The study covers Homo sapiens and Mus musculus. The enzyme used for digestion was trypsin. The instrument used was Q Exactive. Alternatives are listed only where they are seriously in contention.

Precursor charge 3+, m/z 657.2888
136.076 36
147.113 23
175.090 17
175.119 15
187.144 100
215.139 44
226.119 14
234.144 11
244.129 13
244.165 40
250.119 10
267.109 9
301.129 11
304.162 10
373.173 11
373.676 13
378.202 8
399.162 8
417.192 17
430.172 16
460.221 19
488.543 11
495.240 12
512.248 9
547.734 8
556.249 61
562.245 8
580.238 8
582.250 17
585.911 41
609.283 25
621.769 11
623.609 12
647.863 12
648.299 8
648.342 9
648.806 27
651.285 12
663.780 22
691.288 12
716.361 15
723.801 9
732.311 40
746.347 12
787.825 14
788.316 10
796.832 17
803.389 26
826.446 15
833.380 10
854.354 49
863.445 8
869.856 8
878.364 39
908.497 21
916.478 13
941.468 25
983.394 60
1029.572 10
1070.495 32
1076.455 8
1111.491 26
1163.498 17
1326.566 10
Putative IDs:
1) TLYEHYSGGESHNSSSSK (0.99)
Mods: none; Formula: C82H120N24O33; Calculated monoisotopic mass: 1968.8450 Da; Mass error: -0.2 ppm; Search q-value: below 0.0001; From protein: Dual specificity protein kinase TTK (TTK, P33981); Species: Homo sapiens
Matched peaks: 187.144 (a2), 215.139 (b2), 585.911 (y16³⁺), 732.311 (y14²⁺), 878.364 (y16²⁺), 136.076 (Imm-Y), 609.283 (y6), 147.113 (y1), 663.780 (y13²⁺), 417.192 (y8²⁺), 582.250 (y12²⁺), 796.832 (y15²⁺), 1163.498 (y12), 430.172 (internal YEH), 787.825 (y15-H2O²⁺), 373.676 (y7²⁺), 651.285 (parent-H2O³⁺), 746.347 (y7), 495.240 (y5), 623.609 (y17³⁺), 301.129 (internal HY), 234.144 (y2), 833.380 (y8), 1326.566 (y13), 788.316 (y15-NH3²⁺), 723.801 (y14-NH3²⁺), 267.109 (internal EH), 378.202 (b3), 869.856 (y16-NH3²⁺), 1076.455 (y11)
Apparently also in the isolation window: AMKEYEEEER, charge 2, m/z 657.29; its peaks: 175.119 (y1), 304.162 (y2), 460.221 (b4), 562.245 (y4), 691.288 (y5), 854.354 (y6), 983.394 (y7), 1111.491 (y8)